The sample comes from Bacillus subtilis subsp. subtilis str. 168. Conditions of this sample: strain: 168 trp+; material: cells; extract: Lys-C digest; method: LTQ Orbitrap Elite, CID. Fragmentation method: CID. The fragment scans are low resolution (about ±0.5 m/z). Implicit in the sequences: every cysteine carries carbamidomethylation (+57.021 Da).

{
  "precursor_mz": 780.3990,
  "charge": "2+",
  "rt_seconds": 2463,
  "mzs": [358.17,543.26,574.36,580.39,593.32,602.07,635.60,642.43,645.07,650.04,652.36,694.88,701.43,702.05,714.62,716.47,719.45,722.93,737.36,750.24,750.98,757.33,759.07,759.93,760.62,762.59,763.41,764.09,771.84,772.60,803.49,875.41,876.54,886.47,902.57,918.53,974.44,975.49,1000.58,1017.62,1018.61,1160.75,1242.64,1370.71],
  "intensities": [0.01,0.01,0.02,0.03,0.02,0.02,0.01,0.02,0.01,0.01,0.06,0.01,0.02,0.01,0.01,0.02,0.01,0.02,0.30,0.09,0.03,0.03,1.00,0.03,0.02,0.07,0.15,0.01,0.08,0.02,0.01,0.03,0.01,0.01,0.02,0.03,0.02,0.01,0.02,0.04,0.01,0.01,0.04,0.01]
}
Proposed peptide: DLEGKVDEEQVK[+43.0058]K (30%); DLEGKVDEEQVKK[+43.0058] (10%); anything else (60%)
Localization is not certain.
Neutral mass: 1558.783 Da
Peak identities (first sequence): 918.53 (y7); 1017.62 (y8); 602.07 (y10(2+)); 722.93 (y12(2+)); 642.43 (b6); 757.33 (b7); 886.47 (b8); 1242.64 (b11); 1018.61 (y8+i)